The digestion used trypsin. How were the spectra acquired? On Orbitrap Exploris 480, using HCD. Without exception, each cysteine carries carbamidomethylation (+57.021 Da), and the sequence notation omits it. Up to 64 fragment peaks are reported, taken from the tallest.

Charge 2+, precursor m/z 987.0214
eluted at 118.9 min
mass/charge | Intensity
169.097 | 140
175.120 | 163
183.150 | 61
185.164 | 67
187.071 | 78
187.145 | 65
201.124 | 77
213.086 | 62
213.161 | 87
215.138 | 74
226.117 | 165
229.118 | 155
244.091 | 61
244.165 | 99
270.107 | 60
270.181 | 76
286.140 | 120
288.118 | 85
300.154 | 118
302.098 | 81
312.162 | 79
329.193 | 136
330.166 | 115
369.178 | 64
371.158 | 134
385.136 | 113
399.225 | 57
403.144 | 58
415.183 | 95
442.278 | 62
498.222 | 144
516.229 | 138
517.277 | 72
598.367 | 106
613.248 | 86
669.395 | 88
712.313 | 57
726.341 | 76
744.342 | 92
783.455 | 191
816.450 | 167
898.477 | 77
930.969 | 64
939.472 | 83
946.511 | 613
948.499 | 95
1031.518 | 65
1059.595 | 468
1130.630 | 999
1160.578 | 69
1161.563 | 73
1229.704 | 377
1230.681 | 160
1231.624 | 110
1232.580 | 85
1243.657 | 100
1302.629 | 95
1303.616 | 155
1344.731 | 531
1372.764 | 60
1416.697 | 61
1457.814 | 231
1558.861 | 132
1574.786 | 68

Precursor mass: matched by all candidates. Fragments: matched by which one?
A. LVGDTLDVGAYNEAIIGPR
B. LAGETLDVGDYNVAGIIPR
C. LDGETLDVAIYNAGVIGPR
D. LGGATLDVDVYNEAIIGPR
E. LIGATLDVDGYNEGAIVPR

Answer: C, LDGETLDVAIYNAGVIGPR. Matched fragment ions of the b and y series: 5 for A, 1 for B, 17 for C, 3 for D and 3 for E.

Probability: 99%
Peaks accounted for: 175.120 (y(1)+) | 185.164 (int(VI-CO)) | 187.071 (int(GE)) | 187.145 (int(TL-CO)) | 201.124 (a(2)+) | 213.161 (int(VI)) | 215.138 (int(TL)) | 229.118 (b(2)+) | 270.107 (int(GET-H2O)) | 270.181 (int(GVI)) | 286.140 (b(3)+) | 288.118 (int(GET)) | 302.098 (int(DGE)) | 329.193 (y(3)+) | 330.166 (int(TLD)) | 399.225 (int(LDVA)) | 403.144 (int(DGET)) | 415.183 (b(4)+) | 442.278 (y(4)+) | 498.222 (b(5)-H2O+) | 516.229 (b(5)+) | 598.367 (y(6)+) | 744.342 (b(7)+) | 783.455 (y(8)+) | 946.511 (y(9)+) | 1059.595 (y(10)+) | 1130.630 (y(11)+) | 1229.704 (y(12)+) | 1344.731 (y(13)+) | 1457.814 (y(14)+) | 1558.861 (y(15)+)